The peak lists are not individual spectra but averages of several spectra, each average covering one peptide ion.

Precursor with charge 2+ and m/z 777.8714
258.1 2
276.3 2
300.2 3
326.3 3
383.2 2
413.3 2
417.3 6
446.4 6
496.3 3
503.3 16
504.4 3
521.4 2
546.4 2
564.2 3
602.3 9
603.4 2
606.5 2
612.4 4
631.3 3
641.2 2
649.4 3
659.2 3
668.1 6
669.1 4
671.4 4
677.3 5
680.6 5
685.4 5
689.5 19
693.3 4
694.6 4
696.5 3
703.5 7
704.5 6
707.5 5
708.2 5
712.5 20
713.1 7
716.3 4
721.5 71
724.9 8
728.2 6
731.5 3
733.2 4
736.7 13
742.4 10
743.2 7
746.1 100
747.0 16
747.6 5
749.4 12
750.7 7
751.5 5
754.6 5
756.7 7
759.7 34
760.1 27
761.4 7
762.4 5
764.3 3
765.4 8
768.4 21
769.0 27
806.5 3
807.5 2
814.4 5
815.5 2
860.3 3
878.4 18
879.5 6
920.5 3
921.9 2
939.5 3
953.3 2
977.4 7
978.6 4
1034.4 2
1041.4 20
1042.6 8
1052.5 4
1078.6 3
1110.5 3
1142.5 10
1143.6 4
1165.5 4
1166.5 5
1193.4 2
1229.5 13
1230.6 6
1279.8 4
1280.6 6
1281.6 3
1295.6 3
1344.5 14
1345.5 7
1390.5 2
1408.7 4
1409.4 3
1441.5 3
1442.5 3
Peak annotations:
503.3	y5
602.3	y6
749.4	y7
878.4	y8
1041.4	y9
1142.5	y10
1229.5	y11
1344.5	y12
721.5	y13(2+)
413.3	b4
677.3	b6
953.3	b8
1052.5	b9
1166.5	b11
1408.7	b13
258.1	y2-18
860.3	y8-18
712.5	y13-18(2+)
659.2	b6-18
1034.4	b9-18
1390.5	b13-18
769.0	p-18(2+)
504.4	y5+i
603.4	y6+i
879.5	y8+i
1042.6	y9+i
1143.6	y10+i
1230.6	y11+i
1345.5	y12+i
Matches:
#1 IPDSTYEM[Oxidation]VGGLEK (confidence 99%)
Molecular formula: C67H107N15O25S | Monoisotopic mass: 1553.7283 Da | Bond coverage: 11 of 13 | From protein: 26S proteasome regulatory subunit 8 homolog (let1, P41836) | Protein positions: 139-152 | Residues whose order the peaks leave open: L12-E13

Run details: Species: Schizosaccharomyces pombe. Precursor fragmentation: CID. Low-resolution MS/MS; allow 0.5 m/z on fragment masses.